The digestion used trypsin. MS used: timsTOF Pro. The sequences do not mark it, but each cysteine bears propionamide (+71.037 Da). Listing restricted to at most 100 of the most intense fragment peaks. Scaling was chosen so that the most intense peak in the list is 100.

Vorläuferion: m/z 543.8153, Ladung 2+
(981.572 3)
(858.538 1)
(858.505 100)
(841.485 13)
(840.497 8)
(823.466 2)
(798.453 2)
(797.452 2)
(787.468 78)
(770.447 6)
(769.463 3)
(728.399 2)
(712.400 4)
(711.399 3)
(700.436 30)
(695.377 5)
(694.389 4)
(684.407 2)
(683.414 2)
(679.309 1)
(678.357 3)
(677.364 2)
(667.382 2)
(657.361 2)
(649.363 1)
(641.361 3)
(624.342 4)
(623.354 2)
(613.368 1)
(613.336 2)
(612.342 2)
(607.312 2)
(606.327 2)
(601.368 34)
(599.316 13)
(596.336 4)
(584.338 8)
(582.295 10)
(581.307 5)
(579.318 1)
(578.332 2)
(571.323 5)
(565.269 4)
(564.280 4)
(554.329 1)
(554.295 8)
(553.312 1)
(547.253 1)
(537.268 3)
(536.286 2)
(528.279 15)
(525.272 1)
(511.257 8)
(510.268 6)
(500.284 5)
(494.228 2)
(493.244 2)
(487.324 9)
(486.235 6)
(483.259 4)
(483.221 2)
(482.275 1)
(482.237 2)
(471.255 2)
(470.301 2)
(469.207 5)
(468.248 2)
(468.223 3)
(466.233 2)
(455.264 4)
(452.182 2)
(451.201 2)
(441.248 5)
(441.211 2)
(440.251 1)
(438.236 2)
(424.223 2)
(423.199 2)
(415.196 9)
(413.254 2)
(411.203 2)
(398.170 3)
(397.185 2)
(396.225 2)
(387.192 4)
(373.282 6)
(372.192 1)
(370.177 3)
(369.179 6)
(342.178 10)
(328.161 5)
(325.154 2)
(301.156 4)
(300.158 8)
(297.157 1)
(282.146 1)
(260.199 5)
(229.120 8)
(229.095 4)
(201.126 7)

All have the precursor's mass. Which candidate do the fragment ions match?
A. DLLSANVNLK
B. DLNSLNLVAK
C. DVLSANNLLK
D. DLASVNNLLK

Option: D; peptide: DLASVNNLLK. Matched b and y ions: 3 for A, 2 for B, 4 for C and 10 for D.

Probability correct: 99%
Ions assigned: 201.126 a2; 229.095 internal-NN; 229.120 b2; 260.199 y2; 282.146 b3-18; 300.158 b3; 328.161 internal-VNN; 342.178 internal-NNL; 369.179 b4-18; 372.192 internal-ASVN; 373.282 y3; 387.192 b4; 415.196 internal-SVNN; 441.248 internal-VNNL; 455.264 internal-NNLL; 468.248 b5-18; 470.301 y4-17; 487.324 y4; 582.295 b6-18; 584.338 y5-17; 601.368 y5; 683.414 y6-17; 700.436 y6; 769.463 y7-18; 770.447 y7-17; 787.468 y7; 840.497 y8-18; 841.485 y8-17; 858.505 y8